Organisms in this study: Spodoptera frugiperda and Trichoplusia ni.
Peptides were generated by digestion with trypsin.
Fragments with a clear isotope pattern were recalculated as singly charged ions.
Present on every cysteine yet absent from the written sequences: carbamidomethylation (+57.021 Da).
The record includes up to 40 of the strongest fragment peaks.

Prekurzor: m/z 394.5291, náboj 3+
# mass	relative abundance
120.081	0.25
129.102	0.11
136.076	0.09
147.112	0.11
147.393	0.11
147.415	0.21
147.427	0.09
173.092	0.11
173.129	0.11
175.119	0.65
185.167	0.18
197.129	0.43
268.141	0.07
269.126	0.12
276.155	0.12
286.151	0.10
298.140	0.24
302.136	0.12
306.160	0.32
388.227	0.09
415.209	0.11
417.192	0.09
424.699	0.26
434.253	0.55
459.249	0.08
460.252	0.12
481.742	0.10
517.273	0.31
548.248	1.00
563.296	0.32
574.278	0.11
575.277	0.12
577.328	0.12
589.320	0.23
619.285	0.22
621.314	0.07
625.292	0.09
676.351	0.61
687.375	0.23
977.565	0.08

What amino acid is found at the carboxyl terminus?
It is lysine (K).

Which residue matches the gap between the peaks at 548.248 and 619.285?
The match is alanine (A): gap 71.037, residue mass 71.037.

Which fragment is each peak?
147.11 -> y1 +K; 434.25 -> y3 +MR; 563.30 -> y4 +E; 286.15 -> b2 +ER; 548.25 -> b4 +FD; 619.29 -> b5 +A; 129.10 -> y1-H2O; 268.14 -> b2-H2O; 269.13 -> b2-NH3; 415.21 -> b3-H2O; 417.19 -> EMR internal; 120.08 -> immonium F

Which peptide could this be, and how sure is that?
{"ERFDAEMRK": 0.99}